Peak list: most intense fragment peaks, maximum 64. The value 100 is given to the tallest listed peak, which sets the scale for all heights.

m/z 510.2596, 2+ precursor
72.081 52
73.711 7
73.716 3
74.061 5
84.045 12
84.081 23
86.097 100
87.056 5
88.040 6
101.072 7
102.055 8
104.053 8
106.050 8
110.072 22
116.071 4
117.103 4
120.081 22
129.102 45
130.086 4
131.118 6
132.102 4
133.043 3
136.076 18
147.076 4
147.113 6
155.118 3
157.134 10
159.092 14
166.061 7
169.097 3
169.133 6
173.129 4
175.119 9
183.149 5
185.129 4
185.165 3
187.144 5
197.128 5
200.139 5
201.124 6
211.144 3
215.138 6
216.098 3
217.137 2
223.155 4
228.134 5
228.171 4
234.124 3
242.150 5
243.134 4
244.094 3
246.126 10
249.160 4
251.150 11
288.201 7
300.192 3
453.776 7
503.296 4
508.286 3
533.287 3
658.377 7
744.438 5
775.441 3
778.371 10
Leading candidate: LQNMMNLR
Reliability: high, 90%
Modifications: none | Molecular formula: C41H74N14O12S2 | Calculated monoisotopic mass: 1018.5052 Da | Mass error: -0.5 ppm | Backbone bonds with an ion: 4 of 7 | From protein: CS domain-containing protein (NEMVEDRAFT_v1g245344, A7SHP9) | Protein positions: 107-114 | Species: Nematostella vectensis | Precursor neutral mass: 1018.505 Da
Ion assignments: immonium Q-NH3 = 84.045, immonium L/I = 86.097, immonium N = 87.056, immonium Q = 101.072, immonium M = 104.053, y1 = 175.119, b2 = 242.150, y2 = 288.201, y4 = 533.287, y6 = 778.371

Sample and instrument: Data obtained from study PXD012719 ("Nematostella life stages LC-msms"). The material is from Nematostella vectensis. Proteins were proteolysed with trypsin. Spectra were acquired on Q Exactive. Processing: isotope clusters collapsed and converted to charge 1; other peaks left as measured.